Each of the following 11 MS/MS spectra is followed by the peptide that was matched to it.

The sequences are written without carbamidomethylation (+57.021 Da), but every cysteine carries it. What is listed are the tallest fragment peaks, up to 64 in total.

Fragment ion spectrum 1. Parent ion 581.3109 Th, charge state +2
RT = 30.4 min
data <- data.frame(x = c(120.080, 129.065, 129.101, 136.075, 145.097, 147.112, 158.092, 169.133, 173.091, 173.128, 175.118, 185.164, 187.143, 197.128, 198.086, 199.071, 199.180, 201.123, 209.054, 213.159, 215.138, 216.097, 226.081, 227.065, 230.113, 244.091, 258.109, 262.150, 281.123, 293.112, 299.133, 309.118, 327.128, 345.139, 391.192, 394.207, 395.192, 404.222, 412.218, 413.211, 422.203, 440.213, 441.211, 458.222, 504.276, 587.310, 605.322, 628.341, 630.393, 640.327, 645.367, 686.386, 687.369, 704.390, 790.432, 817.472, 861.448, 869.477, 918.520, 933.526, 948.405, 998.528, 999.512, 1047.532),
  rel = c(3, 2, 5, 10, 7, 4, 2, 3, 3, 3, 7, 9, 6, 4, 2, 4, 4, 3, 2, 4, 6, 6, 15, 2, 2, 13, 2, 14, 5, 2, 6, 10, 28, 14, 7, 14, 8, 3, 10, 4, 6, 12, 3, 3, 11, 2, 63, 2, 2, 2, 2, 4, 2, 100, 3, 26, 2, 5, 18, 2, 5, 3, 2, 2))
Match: ENTIVTLESR, probability 99%
Ions assigned:
704.390,y6
605.322,y5
327.128,b3-H2O
817.472,y7
918.520,y8
226.081,b2-H2O
345.139,b3
262.150,y2
244.091,b2
440.213,b4-H2O
504.276,y4
185.164,internal IV-CO
391.192,y3
175.118,y1
216.097,a2
187.143,internal TI-CO
215.138,internal TI
197.128,internal TI-H2O
686.386,y6-H2O
213.159,internal IV
201.123,internal VT
173.128,internal VT-CO
458.222,b4
227.065,b2-NH3
640.327,b6-H2O
158.092,y1-NH3
587.310,y5-H2O
687.369,y6-NH3

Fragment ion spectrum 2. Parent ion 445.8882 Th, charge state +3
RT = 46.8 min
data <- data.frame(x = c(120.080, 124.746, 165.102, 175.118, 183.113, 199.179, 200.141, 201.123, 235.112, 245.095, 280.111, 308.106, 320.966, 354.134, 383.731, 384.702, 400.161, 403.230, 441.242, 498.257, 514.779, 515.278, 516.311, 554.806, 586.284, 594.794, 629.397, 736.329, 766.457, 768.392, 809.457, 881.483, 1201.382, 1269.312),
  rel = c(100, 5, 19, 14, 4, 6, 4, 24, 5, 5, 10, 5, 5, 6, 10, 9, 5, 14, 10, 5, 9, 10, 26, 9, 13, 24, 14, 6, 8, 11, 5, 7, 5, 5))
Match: FCFDHIILDR, probability 99%
Ions assigned:
120.080,imm. F
516.311,y4
594.794,y9++
403.230,y3
629.397,y5
175.118,y1
586.284,y9-NH3++
280.111,a2
383.731,y6++
441.242,y7++
515.278,y8++ isotope
514.779,y8++
766.457,y6
881.483,y7
354.134,b5++
308.106,b2
400.161,internal FDH

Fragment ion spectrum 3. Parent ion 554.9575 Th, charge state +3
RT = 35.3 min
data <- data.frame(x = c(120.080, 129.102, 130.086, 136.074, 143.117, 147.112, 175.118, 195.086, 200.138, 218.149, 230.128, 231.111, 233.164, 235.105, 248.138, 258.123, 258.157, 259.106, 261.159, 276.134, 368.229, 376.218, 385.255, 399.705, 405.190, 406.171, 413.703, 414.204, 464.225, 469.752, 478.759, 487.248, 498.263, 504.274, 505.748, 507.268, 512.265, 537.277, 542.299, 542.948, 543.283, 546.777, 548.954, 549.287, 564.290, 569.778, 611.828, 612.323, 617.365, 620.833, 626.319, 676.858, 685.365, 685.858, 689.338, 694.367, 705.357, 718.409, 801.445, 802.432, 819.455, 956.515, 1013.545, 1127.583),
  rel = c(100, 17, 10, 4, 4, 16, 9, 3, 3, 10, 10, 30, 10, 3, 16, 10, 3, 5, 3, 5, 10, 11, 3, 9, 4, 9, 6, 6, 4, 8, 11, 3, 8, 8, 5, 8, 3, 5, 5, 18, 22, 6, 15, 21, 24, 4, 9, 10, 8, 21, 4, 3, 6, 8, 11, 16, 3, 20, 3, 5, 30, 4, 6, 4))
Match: QFFLNGHTTLQGTAK, probability 99%
Ions assigned:
120.080,imm. F
819.455,y8
564.290,y11++
549.287,precursor-NH3+++
620.833,y12++
718.409,y7
129.102,y1-H2O
248.138,a2
147.112,y1
694.367,y13++
548.954,precursor-H2O+++
478.759,y9++
376.218,y4
689.338,b6-H2O
130.086,y1-NH3
218.149,y2
612.323,y12-NH3++
233.164,internal FL-CO
258.123,b2-H2O
611.828,y12-H2O++
406.171,b3-NH3
469.752,y9-H2O++
498.263,y10-H2O++
617.365,y6
685.858,y13-NH3++
504.274,y5
507.268,y10++
685.365,y13-H2O++
414.204,b7-H2O++ isotope
413.703,b7-H2O++
1013.545,y10
276.134,b2
802.432,y8-NH3
259.106,b2-NH3
1127.583,y11
956.515,y9
405.190,b3-H2O
464.225,b8-H2O++
261.159,internal FL
801.445,y8-H2O
487.248,y5-NH3
195.086,internal GH
200.138,y2-H2O

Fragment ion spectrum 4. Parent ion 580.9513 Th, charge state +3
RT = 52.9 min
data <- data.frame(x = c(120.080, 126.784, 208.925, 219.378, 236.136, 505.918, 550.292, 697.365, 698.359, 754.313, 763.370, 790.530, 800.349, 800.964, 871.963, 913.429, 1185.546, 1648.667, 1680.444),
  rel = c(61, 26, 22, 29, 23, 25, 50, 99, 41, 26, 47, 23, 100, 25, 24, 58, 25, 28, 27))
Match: SQSRPEDIMFEVFR, probability 90%
Ions assigned:
800.349,b7
697.365,y5
120.080,imm. F
913.429,b8
550.292,y4
763.370,y12++
1185.546,y9

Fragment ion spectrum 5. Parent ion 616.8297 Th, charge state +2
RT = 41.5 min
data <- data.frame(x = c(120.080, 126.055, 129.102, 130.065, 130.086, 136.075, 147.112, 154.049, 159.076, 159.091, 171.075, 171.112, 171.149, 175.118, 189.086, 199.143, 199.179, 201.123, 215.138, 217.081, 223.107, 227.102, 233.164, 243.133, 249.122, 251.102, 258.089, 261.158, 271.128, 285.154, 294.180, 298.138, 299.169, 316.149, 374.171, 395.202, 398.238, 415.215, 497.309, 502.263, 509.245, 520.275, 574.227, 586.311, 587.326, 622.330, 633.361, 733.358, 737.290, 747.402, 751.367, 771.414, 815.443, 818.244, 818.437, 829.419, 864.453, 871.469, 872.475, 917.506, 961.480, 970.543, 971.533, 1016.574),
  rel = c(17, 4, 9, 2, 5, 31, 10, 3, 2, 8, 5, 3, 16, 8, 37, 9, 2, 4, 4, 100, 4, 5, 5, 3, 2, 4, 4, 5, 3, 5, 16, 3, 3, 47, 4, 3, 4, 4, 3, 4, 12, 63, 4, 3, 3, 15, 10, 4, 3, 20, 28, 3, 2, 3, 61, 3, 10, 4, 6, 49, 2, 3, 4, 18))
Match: SEVVANLPEFK, probability 99%
Ions assigned:
217.081,b2
520.275,y4
818.437,y7
917.506,y8
316.149,b3
189.086,a2
747.402,y6
1016.574,y9
120.080,imm. F
294.180,y2
171.149,internal VV-CO
147.112,y1
633.361,y5
129.102,y1-H2O
199.143,internal VV
285.154,internal VAN
227.102,internal PE
130.086,y1-NH3
374.171,internal PEF
415.215,b4
502.263,y4-H2O
398.238,internal VANL
171.112,internal VA
298.138,b3-H2O
299.169,internal ANL

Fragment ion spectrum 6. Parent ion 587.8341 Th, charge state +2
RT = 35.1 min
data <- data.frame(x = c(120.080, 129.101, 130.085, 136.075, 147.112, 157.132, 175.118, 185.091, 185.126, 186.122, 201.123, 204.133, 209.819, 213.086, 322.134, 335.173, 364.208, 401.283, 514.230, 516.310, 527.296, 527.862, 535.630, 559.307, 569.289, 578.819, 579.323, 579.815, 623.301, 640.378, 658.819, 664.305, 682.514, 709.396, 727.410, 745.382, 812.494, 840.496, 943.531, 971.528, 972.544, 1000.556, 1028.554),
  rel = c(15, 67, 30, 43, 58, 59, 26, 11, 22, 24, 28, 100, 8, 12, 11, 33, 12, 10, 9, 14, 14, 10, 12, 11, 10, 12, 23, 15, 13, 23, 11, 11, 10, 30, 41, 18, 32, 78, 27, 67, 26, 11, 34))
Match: RAEAVLSLMGK, probability 99%
Ions assigned:
204.133,y2
840.496,b8
971.528,b9
129.101,y1-H2O
147.112,y1
727.410,b7
1028.554,b10
335.173,y3
812.494,a8
130.085,y1-NH3
709.396,b7-H2O
201.123,internal LS
186.122,y2-H2O
640.378,b6
579.323,precursor-NH3++
527.296,b5
578.819,precursor-H2O++
364.208,b7++
1000.556,y10-H2O

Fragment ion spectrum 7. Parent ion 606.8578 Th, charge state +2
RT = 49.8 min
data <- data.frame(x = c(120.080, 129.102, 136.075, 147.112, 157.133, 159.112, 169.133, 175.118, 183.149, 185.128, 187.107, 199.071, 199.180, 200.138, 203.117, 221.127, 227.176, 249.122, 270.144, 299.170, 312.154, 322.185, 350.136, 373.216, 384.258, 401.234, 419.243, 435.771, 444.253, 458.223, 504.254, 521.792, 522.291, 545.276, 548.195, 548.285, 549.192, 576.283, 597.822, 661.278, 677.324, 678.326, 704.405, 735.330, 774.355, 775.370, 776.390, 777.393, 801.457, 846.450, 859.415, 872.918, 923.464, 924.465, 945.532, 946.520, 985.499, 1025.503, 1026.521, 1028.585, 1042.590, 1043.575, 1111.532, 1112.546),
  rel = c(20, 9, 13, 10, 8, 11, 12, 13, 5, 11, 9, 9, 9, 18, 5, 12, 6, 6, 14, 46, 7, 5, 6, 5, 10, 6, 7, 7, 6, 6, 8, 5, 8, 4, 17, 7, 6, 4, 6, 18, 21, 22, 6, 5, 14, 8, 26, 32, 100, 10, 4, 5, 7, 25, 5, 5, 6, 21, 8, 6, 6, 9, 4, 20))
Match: LANLPFIAPTR, probability 99%
Ions assigned:
801.457,y7
299.170,b3
120.080,imm. F
270.144,internal APT
175.118,y1
185.128,b2
157.133,a2
401.234,y7++
704.405,y6
1028.585,y9
444.253,y4
373.216,y3

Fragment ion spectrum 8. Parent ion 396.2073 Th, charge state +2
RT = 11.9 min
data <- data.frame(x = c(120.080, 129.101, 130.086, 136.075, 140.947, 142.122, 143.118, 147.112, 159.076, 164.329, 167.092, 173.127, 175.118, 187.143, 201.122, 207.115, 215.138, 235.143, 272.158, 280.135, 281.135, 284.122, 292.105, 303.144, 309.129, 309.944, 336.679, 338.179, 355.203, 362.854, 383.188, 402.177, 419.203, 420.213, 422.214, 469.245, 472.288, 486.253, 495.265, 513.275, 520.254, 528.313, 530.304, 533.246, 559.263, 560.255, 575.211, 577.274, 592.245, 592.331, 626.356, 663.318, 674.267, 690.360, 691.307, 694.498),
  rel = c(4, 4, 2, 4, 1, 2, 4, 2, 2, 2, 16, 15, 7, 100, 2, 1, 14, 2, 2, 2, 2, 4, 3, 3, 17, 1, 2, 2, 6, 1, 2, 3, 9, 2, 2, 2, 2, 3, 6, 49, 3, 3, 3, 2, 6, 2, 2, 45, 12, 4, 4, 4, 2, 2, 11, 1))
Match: TLGTPM(+15.99)R, probability 99%
Ions assigned:
187.143,a2
513.275,y5-CH4SO
577.274,y5
215.138,b2
419.203,y3
175.118,y1
355.203,b4-H2O
559.263,y5-H2O
626.356,y6-CH4SO
520.254,y4
402.177,y3-NH3
690.360,y6
336.679,y6-H2O++
159.076,internal GT
272.158,b3
560.255,y5-NH3
280.135,y5-H2O++

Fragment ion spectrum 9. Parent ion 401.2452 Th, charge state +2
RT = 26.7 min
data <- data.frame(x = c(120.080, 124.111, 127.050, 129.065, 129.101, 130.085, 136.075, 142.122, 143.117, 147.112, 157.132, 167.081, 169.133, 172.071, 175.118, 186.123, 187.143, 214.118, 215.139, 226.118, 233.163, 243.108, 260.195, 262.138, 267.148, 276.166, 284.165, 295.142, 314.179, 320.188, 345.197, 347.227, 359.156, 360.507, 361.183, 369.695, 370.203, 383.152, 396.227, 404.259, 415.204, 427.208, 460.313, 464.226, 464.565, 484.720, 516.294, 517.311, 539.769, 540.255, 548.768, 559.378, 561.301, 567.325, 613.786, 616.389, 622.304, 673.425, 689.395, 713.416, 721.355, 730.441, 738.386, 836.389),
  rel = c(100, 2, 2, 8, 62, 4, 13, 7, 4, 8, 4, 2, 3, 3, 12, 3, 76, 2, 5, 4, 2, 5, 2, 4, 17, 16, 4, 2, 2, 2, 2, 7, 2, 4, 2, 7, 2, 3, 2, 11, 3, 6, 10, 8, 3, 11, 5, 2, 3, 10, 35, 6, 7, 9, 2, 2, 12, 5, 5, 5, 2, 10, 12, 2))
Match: AGNVLSIK, probability 90%
Ions assigned:
129.101,y1-H2O
730.441,y7
460.313,y4
129.065,b2
147.112,y1
347.227,y3
559.378,y5
673.425,y6
243.108,b3
713.416,y7-NH3
130.085,y1-NH3
260.195,y2

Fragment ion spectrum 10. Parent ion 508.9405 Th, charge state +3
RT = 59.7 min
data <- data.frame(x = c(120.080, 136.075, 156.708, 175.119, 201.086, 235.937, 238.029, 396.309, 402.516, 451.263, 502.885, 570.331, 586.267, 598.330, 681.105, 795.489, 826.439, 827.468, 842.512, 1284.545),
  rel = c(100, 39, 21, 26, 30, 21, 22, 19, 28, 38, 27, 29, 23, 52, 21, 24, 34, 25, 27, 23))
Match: EASIQGLEVFLYR, probability 90%
Ions assigned:
120.080,imm. F
598.330,y4
136.075,imm. Y
451.263,y3
826.439,y6
201.086,b2
175.119,y1

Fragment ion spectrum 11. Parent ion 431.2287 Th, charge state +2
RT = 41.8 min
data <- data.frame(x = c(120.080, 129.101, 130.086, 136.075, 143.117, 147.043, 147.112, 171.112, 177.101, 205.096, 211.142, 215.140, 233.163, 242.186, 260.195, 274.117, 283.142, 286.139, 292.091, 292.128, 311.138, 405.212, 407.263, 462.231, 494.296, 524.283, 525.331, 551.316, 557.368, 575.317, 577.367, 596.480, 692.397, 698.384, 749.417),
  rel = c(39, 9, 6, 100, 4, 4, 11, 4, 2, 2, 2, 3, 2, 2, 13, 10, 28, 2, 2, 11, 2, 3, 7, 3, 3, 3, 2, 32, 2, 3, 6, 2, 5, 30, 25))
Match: YFGSFLK, probability 99%
Ions assigned:
136.075,imm. Y
120.080,imm. F
551.316,y5
698.384,y6
283.142,a2
260.195,y2
292.128,internal FGS
147.112,y1
274.117,internal FGS-H2O
129.101,y1-H2O
407.263,y3
130.086,y1-NH3
405.212,internal GSFL
494.296,y4
177.101,internal FG-CO
242.186,y2-H2O
205.096,internal FG
311.138,b2

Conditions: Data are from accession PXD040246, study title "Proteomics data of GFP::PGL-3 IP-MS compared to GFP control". Species of origin: Caenorhabditis elegans. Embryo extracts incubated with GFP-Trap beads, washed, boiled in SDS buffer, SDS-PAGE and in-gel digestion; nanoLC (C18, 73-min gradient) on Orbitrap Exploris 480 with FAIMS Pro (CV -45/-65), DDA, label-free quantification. Sample details: material: embryos; treatment: heat stress (26 °C); extract: GFP-Trap immunoprecipitation. Digestion: trypsin. The fragmentation method was HCD, and the measurements were made on Orbitrap Exploris 480.